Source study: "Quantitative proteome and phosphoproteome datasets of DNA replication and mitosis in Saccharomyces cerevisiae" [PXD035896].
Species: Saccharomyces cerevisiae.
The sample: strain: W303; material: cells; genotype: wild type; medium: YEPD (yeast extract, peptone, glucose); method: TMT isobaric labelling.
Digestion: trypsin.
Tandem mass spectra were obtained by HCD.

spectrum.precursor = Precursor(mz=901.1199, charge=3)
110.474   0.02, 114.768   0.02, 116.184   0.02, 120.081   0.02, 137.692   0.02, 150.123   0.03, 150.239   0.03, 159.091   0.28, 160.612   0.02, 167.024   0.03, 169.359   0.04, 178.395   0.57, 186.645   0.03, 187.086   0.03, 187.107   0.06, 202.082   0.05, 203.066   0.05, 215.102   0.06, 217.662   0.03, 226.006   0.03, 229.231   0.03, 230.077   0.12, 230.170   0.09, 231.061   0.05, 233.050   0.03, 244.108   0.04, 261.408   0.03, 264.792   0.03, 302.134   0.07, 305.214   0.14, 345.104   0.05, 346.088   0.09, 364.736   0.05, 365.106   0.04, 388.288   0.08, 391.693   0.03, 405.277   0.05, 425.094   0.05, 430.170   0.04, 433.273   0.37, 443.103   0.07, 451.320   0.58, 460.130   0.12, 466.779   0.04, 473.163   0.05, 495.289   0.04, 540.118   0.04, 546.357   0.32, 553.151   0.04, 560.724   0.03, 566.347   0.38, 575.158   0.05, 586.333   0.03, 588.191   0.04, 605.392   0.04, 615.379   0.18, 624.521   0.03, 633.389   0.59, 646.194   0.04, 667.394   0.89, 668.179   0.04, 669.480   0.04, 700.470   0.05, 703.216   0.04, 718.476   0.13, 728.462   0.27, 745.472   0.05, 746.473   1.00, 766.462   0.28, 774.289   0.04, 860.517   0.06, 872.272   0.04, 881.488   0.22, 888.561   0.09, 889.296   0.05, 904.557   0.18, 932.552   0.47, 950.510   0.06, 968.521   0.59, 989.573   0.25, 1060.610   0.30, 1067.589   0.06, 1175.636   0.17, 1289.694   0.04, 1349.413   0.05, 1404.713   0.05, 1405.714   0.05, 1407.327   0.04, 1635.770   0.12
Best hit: (+304.21)-QLSLWGADNDDDVSDVTDK(+304.21)
Confidence: 99%
Explained intensity: 77%
Cleavages seen: 16 of 18
From protein: Sphingolipid long chain base-responsive protein LSP1 (LSP1, Q12230)
Location: 85-103
Observed mass: 2700.338 Da
Residues whose order the peaks leave open: N9-D10
Fragment matches: 451.320: y1 | 566.347: y2 | 667.394: y3 | 766.462: y4 | 881.488: y5 | 968.521: y6 | 1067.589: y7 | 433.273: b1 | 546.357: b2 | 633.389: b3 | 746.473: b4 | 932.552: b5 | 989.573: b6 | 1060.610: b7 | 1175.636: b8 | 1404.713: b10 | 950.510: y6-18 | 615.379: b3-18 | 728.462: b4-18 | 405.277: a1 | 605.392: a3 | 718.476: a4 | 904.557: a5 | 187.107: VS internal | 202.082: DN-28 internal | 203.066: SD internal | 215.102: DV internal | 230.077: DN internal | 231.061: DD internal | 244.108: WG internal | 302.134: DVS internal | 345.104: DND internal | 346.088: DDD internal | 430.170: WGAD internal | 460.130: DNDD internal | 159.091: Imm-W | 305.214: tag ion | 1405.714: b10 iso1